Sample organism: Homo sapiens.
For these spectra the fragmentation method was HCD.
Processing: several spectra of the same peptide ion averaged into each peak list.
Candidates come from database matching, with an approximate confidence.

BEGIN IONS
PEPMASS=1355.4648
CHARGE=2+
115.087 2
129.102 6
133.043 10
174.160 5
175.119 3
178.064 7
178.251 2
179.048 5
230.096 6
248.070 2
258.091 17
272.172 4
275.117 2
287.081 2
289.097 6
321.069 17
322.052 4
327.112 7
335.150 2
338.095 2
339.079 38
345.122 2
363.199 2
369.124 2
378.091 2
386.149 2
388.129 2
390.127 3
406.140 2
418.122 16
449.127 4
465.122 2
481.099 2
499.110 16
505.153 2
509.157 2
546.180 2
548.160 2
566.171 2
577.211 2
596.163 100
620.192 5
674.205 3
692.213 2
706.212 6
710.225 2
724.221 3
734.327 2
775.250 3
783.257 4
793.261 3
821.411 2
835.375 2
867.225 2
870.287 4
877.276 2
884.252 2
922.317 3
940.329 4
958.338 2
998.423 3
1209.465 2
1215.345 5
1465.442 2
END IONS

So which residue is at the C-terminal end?
Cysteine (C)

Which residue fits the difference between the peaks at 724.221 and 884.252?
Peak-to-peak difference 160.031; matches cysteine (C) with carbamidomethylation, residue mass 160.031.

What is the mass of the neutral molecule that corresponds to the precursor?
2708.915 Da = 2 × (m/z − 1.00728).

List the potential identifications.
TGSC[Carbamidomethyl]C[Carbamidomethyl]GSTFSSLSYGGGC[Carbamidomethyl]C[Carbamidomethyl]QPC[Carbamidomethyl]C[Carbamidomethyl]C[Carbamidomethyl], 99%

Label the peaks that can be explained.
133.043 is immonium C(cam); 179.048 is y1+; 230.096 is internal-PC[Carbamidomethyl]-CO; 248.070 is internal-SC[Carbamidomethyl]; 258.091 is internal-PC[Carbamidomethyl]; 289.097 is internal-C[Carbamidomethyl]Q; 321.069 is y2-H2O+; 339.079 is y2+; 378.091 is internal-C[Carbamidomethyl]C[Carbamidomethyl]G; 386.149 is internal-C[Carbamidomethyl]QP; 388.129 is b4-H2O+; 406.140 is b4+; 418.122 is internal-PC[Carbamidomethyl]C[Carbamidomethyl]; 449.127 is internal-C[Carbamidomethyl]C[Carbamidomethyl]Q; 465.122 is internal-GSC[Carbamidomethyl]C[Carbamidomethyl]; 481.099 is y3-H2O+; 499.110 is y3+; 546.180 is internal-C[Carbamidomethyl]C[Carbamidomethyl]QP; 548.160 is b5-H2O+; 566.171 is b5+; 596.163 is y4+; 692.213 is b7-H2O+; 710.225 is b7+; 724.221 is y5+; 793.261 is b8-H2O+; 867.225 is y6-NH3+; 884.252 is y6+; 940.329 is b9-H2O+; 958.338 is b9+; 1215.345 is y10+; 1465.442 is y12+

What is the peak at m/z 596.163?
The signal at m/z 596.163 is annotated y4+: the last 4 residues (PCCC), charge 1+.

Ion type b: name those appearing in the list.
b4, b5, b7 and b9.

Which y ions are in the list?
y1, y2, y3, y4, y5, y6, y10 and y12.